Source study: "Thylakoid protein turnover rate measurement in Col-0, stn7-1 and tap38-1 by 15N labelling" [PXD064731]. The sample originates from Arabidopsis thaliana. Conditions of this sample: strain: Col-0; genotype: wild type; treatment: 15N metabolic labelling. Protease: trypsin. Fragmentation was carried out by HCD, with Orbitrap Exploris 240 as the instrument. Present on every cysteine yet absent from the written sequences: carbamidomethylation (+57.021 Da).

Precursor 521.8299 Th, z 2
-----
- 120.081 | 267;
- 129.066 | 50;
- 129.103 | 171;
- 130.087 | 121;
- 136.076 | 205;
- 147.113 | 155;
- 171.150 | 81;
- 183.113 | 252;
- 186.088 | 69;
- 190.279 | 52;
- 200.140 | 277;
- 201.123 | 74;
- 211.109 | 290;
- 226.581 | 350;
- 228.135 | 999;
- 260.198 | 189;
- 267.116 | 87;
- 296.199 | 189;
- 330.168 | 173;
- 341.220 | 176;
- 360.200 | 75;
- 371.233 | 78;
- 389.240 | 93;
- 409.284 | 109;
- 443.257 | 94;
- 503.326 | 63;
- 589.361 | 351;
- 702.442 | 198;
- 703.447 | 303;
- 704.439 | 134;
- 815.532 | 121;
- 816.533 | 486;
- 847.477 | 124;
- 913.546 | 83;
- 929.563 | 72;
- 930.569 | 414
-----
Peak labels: y1-H2O (129.103); y1-NH3 (130.087); y1 (147.113); int(LS-H2O) (183.113); a2 (200.140); int(LS) (201.123); b2-NH3 (211.109); b2 (228.135); y2 (260.198); int(SLE) (330.168); b3 (341.220); y3-H2O (371.233); y3 (389.240); y5 (589.361); y6 (702.442); y7 (815.532); y8 (929.563)
Rank 1: INLLSLELK, probability 99%
Mods: none | Chemical formula: C48H87N11O14 | Theoretical neutral mass: 1041.6434 Da | Mass error: +1.8 ppm | Cleavages seen: 7 of 8 | Stretches of unproven order: S5-L6